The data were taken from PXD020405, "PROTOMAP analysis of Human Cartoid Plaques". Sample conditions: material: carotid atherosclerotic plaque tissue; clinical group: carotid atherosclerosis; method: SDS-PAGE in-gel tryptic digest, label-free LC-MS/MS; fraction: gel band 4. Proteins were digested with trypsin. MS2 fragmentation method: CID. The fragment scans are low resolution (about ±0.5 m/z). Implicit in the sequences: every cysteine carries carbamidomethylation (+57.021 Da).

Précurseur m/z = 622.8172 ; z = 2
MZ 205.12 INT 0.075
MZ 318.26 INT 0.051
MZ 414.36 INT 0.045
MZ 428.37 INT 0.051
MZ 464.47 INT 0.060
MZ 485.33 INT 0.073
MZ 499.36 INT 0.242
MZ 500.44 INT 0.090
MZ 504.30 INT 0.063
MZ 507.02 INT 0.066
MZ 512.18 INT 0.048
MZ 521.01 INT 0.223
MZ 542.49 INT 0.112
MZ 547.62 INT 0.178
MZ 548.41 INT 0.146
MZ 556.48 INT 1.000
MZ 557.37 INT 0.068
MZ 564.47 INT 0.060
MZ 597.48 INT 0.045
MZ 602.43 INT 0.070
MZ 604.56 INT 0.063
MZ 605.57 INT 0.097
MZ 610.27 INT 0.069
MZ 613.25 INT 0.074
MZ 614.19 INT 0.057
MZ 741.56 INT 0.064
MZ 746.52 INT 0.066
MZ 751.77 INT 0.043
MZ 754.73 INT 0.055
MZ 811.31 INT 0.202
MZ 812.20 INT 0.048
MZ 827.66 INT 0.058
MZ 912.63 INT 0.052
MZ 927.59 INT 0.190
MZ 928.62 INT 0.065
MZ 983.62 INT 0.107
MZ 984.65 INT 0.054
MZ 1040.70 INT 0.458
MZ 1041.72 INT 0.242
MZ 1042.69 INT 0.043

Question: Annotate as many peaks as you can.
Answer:
m/z 205.12: y2 +AD
m/z 318.26: y3 +L
m/z 504.30: y4 +W
m/z 746.52: y6 +QN
m/z 428.37: b4
m/z 499.36: b5 +A
m/z 741.56: b7 +QN
m/z 927.59: b8 +W
m/z 1040.70: b9 +L
m/z 521.01: b9^2
m/z 556.48: b10^2 +A
m/z 547.62: b10-H2O^2
m/z 500.44: b5 13C
m/z 928.62: b8 13C
m/z 1041.72: b9 13C

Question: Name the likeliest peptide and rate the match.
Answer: KIDAAQNWLAD - 99%

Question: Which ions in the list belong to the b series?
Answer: b4, b5, b7, b8, b9 and b10.

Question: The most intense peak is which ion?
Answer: mz=556.48; ion=b10^2; description=the first 10 residues (KIDAAQNWLA), charge 2+